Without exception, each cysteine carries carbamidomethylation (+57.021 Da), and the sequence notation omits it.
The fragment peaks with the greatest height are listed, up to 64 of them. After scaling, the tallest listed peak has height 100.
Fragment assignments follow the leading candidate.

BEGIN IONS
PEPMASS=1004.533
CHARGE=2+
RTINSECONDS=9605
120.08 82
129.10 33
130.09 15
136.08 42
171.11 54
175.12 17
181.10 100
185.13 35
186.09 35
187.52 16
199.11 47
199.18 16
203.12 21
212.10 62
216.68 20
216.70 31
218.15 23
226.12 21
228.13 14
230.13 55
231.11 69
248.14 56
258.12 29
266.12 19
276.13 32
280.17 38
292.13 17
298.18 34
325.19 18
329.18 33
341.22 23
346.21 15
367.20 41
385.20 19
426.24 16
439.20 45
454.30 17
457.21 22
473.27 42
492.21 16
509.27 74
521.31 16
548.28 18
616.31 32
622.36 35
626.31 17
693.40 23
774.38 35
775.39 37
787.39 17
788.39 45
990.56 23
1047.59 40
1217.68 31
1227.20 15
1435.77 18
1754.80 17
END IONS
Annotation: y(2) (218.15), y(3) (346.21), y(4) (509.27), y(5) (622.36), y(6) (693.40), y(9) (990.56), y(10) (1047.59), y(14) (1435.77), b(2) (276.13), y(1)-H2O (129.10), y(1)-NH3 (130.09), y(3)-NH3 (329.18), b(2)-H2O (258.12), b(4)-NH3 (457.21), a(2) (248.14), internal GLG (228.13), internal PTV-H2O (280.17), internal PTV (298.18), internal GLGP (325.19), imm. F (120.08), imm. Y (136.08)
ID: QFPTVSMGLGPLSAIYQAK, 0.99
PTMs: none | Theoretical neutral mass: 2007.0499 Da | Explained intensity: 38% | Backbone bonds with an ion: 9 of 18 | Organism: Proteus mirabilis | Precursor neutral mass: 2007.051 Da

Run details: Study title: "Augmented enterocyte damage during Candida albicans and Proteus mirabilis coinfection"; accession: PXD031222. Organisms in this study: Candida albicans and Proteus mirabilis HI4320. Conditions of this sample: strain: HI4320; medium: KBM cell culture medium; treatment: none (unconditioned medium); time: 5 h. The peptides result from digestion with trypsin. Acquired on Q Exactive HF.